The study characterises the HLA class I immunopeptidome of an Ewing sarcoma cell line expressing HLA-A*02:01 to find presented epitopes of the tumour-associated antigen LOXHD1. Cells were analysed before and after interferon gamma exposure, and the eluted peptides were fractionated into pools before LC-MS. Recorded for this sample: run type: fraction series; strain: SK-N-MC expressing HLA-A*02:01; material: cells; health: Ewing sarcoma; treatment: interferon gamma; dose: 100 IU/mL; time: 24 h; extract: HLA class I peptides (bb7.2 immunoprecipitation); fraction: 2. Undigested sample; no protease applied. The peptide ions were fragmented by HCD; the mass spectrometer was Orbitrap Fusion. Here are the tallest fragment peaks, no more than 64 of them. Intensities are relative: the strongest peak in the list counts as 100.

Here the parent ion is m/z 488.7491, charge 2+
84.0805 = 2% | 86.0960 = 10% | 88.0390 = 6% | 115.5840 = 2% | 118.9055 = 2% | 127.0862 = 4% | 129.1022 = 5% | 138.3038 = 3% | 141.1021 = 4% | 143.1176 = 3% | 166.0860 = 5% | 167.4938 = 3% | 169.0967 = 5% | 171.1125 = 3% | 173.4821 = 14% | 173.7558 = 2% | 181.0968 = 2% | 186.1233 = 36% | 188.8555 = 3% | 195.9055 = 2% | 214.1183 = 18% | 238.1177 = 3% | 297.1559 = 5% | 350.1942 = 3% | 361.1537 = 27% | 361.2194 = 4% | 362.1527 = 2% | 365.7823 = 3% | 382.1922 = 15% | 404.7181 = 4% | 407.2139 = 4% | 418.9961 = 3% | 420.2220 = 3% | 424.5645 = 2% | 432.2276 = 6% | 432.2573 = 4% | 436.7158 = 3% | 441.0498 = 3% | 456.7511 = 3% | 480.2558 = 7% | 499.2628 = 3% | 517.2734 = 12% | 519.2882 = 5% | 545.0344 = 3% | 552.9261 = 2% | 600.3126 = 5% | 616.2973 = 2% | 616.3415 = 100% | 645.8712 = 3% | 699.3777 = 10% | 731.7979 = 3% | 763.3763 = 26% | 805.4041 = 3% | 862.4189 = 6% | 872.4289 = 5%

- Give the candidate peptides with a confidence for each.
  NVM(ox)PSASRV (confidence 99%)

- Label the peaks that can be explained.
  186.12  a2
214.12  b2
297.16  b3-CH4SO
350.19  y7-CH4SO^2+
361.15  b3
361.22  y3
382.19  y7^2+
432.26  y4
456.75  parent-CH4SO^2+
499.26  int PSASR
519.29  y5
616.34  y6
699.38  y7-CH4SO
763.38  y7

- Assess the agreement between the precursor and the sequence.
  theoretical_mz=488.7477; error=+2.9 ppm.

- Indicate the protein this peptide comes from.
  Cullin-7 (CUL7, Q14999), residues 924 to 932 (shared; other genes: 1).

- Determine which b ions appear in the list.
  b2 and b3.

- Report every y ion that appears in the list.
  y3, y4, y5, y6 and y7.